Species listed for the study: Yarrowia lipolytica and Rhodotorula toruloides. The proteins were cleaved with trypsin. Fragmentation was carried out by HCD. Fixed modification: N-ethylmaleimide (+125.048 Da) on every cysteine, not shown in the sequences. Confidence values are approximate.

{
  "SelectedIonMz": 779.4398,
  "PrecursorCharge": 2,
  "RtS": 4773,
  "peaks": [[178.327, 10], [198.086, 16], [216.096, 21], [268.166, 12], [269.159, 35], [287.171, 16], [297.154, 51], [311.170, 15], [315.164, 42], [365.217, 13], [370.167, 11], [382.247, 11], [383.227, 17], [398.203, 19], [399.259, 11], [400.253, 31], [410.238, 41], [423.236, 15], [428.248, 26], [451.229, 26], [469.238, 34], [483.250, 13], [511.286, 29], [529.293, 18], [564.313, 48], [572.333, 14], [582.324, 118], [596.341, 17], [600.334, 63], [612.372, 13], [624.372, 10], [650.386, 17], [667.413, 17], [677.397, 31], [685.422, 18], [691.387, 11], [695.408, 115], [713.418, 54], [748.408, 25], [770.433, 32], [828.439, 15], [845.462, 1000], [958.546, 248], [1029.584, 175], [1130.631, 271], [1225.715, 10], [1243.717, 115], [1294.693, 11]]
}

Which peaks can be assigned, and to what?
691.387 → y6
748.408 → y7
845.462 → y8
423.236 → y8++
958.546 → y9
1029.584 → y10
1130.631 → y11
1243.717 → y12
216.096 → b3
315.164 → b4
428.248 → b5
529.293 → b6
600.334 → b7
713.418 → b8
828.439 → y8-NH3
1225.715 → y12-H2O
198.086 → b3-H2O
297.154 → b4-H2O
410.238 → b5-H2O
511.286 → b6-H2O
582.324 → b7-H2O
695.408 → b8-H2O
287.171 → a4
400.253 → a5
685.422 → a8
770.433 → precursor-H2O++
268.166 → int LPG
383.227 → int TALP
399.259 → int LTAL

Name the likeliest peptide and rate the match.
  GGTVLTALPGGQFLAR	0.99

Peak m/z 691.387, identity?
The ion observed at m/z 691.387 is y6. It represents the last 6 residues (GQFLAR), charge 1+.